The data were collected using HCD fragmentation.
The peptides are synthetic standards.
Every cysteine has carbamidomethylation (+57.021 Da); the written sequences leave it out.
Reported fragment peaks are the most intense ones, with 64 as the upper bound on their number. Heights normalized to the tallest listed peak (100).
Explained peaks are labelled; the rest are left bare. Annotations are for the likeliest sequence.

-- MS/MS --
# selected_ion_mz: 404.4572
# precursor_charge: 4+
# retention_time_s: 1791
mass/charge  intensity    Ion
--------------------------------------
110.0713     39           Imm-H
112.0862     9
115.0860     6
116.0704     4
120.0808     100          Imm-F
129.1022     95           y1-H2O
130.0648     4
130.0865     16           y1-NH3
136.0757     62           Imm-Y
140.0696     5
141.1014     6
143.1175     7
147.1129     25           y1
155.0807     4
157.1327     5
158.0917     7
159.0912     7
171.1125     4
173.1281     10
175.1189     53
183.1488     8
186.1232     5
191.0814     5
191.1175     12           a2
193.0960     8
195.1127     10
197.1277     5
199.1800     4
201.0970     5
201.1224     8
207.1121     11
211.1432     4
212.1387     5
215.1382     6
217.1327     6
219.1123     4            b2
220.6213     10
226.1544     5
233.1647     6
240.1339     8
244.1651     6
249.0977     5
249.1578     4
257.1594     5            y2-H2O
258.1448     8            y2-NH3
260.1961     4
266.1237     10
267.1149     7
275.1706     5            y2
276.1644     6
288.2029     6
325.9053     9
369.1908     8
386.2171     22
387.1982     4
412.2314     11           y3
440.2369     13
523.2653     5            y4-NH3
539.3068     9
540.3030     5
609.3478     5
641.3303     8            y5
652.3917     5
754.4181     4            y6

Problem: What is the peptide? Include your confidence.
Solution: AFKMYGYLTQHQK
Probability: 99%
Competing matches: none

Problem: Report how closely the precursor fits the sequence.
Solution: Error in ppm: -1.7 (calculated m/z 404.4579).

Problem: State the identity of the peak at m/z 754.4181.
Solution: The peak at m/z 754.4181 comes from y6, that is, the last 6 residues (LTQHQK), charge 1+.

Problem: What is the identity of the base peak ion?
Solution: At m/z 120.0808 the ion is Imm-F, which denotes the immonium ion of phenylalanine.